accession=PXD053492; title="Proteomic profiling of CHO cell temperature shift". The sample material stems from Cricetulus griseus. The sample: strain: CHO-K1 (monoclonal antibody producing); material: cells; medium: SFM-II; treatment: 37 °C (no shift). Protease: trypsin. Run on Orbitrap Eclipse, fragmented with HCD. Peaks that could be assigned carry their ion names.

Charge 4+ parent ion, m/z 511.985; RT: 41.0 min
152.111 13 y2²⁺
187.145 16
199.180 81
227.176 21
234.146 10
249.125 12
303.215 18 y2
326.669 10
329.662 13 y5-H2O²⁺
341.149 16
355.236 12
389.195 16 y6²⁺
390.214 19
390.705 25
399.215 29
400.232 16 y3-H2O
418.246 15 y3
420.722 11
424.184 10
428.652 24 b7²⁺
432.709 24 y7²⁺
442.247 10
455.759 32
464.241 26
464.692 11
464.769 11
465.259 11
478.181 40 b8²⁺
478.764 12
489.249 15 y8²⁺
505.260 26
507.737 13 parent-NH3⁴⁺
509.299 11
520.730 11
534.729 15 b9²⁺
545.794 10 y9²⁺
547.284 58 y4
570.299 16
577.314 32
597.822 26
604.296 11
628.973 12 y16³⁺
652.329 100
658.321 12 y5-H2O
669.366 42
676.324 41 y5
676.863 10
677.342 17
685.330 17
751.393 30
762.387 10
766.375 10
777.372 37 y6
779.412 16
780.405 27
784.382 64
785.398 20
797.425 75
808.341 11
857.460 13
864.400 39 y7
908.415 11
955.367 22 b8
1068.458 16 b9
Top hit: C(cam)GQEEHDVLLSTEEDRK - secure, 99%
Modified residues: carbamidomethylation on C1
Calculated monoisotopic mass: 2043.9167 Da
Backbone bonds with an ion: 10 of 16
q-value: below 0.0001
Protein match: Testin (Tes, A0A9J7KEE1)
Order taken from the database: G2-D7, R16-K17